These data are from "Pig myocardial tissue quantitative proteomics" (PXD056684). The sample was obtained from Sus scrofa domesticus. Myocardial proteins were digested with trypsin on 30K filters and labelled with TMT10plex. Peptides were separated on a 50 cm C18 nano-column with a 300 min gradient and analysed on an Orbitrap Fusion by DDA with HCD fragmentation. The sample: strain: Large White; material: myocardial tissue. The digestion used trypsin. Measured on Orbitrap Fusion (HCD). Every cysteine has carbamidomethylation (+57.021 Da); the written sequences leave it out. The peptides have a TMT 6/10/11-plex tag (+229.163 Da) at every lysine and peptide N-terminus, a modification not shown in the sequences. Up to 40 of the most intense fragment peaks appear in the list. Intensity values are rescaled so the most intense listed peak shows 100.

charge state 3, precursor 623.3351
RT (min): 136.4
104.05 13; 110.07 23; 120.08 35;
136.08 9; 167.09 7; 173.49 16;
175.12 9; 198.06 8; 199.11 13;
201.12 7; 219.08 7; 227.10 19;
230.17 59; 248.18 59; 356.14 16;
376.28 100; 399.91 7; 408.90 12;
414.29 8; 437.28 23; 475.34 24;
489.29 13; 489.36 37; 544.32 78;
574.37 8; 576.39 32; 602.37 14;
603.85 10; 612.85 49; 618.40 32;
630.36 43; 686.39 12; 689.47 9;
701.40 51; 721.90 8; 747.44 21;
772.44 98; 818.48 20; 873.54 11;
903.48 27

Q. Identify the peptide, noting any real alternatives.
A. AITDAAMM(+15.99)AEELK
Reliability: 95%

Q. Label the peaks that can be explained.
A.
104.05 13 M immonium; 110.07 23 ?; 120.08 35 ?;
136.08 9 ?; 167.09 7 ?; 173.49 16 ?;
175.12 9 ?; 198.06 8 ?; 199.11 13 ?;
201.12 7 ?; 219.08 7 int. M(+15.99)A; 227.10 19 ?;
230.17 59 whole tag; 248.18 59 ?; 356.14 16 ?;
376.28 100 y1+; 399.91 7 ?; 408.90 12 ?;
414.29 8 b2+; 437.28 23 ?; 475.34 24 ?;
489.29 13 ?; 489.36 37 y2+; 544.32 78 ?;
574.37 8 ?; 576.39 32 ?; 602.37 14 a4+;
603.85 10 ?; 612.85 49 ?; 618.40 32 y3+;
630.36 43 b4+; 686.39 12 ?; 689.47 9 ?;
701.40 51 b5+; 721.90 8 ?; 747.44 21 y4+;
772.44 98 b6+; 818.48 20 y5+; 873.54 11 ?;
903.48 27 b7+